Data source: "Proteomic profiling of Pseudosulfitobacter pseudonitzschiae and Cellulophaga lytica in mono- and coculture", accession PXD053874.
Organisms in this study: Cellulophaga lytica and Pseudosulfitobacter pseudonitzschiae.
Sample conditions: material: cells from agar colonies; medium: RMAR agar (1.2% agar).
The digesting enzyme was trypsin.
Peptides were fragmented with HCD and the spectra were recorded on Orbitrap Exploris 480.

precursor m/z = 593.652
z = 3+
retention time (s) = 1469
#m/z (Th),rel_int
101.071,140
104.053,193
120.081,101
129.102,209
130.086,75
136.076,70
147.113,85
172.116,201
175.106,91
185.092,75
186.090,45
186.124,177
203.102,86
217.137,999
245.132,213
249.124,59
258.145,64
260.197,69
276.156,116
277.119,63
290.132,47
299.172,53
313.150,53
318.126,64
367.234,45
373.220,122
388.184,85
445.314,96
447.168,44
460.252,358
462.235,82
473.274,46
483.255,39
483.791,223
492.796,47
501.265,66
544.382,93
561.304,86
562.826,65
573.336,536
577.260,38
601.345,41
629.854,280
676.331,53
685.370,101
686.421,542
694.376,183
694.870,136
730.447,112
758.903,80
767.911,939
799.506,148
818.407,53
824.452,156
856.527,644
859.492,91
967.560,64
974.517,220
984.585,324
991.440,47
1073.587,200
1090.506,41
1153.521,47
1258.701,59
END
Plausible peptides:
* MIFEGKVDEGEVGKLK, probability 99%
Modified residues: none; Calculated mass: 1777.9284 Da; Intensity explained: 50%; Bonds covered: 13 of 15; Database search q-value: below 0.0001; Organism: Cellulophaga lytica; Observed mass: 1777.934 Da
What each peak is: 217.14 -> a2+, 767.91 -> y14++, 629.85 -> y12++, 974.52 -> y9+, 245.13 -> b2+, 129.10 -> y1-H2O+, 1073.59 -> y10+, 104.05 -> imm(M), 694.38 -> y13++, 186.12 -> internal GK, 824.45 -> y15++, 730.45 -> y7+, 685.37 -> y13-H2O++, 120.08 -> imm(F), 445.31 -> y4+, 544.38 -> y5+, 859.49 -> y8+, 147.11 -> y1+, 462.24 -> internal FEGK, 758.90 -> y14-H2O++, 130.09 -> y1-NH3+, 260.20 -> y2+, 277.12 -> internal FE, 1258.70 -> y12+, 249.12 -> internal FE-CO, 601.35 -> y11++
Probable second peptide in the scan: TTQGLILSPTR [z=2] - 203.10 -> b2+, 373.22 -> y3+, 388.18 -> b4+, 460.25 -> y4+, 501.27 -> b5+, 573.34 -> y5+, 686.42 -> y6+, 799.51 -> y7+, 856.53 -> y8+, 984.59 -> y9+